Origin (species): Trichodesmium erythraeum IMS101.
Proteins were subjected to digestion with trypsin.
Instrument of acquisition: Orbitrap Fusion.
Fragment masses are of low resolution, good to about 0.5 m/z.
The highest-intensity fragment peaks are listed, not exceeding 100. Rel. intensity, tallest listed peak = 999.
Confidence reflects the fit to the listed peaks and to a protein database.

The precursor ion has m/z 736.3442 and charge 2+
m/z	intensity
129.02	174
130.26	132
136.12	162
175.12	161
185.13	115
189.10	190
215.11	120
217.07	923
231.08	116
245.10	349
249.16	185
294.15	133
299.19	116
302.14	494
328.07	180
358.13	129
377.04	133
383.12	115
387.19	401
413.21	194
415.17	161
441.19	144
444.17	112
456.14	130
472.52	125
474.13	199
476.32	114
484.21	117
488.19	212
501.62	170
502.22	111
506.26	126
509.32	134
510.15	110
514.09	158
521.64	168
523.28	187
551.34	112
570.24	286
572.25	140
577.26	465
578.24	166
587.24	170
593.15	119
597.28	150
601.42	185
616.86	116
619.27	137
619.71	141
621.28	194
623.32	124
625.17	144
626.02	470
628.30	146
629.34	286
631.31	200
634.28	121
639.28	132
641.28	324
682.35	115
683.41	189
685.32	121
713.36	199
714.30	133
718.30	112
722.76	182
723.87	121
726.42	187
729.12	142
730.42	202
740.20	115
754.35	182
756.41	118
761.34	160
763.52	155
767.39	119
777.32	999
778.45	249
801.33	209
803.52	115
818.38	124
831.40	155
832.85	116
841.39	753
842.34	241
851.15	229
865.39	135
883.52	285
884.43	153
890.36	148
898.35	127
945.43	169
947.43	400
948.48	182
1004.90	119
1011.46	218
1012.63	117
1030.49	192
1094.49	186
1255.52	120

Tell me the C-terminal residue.
It is lysine (K).

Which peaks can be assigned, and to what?
294.15 = y2 | 441.19 = y3 | 570.24 = y4 | 641.28 = y5 | 754.35 = y6 | 841.39 = y7 | 1011.46 = y9 | 506.26 = y9^2+ | 1255.52 = y11 | 628.30 = y11^2+ | 217.07 = b2 | 631.31 = b6 | 718.30 = b7 | 831.40 = b8 | 189.10 = a2 | 842.34 = y7 isotope | 1012.63 = y9 isotope

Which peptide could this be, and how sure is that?
SEPFGISIAEM[Oxidation]M[Oxidation]K
ID confidence: 0.99
Next best: none

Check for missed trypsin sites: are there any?
No, none.

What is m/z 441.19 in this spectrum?
The peak at m/z 441.19 is y3: the last 3 residues (MMK), charge 1+.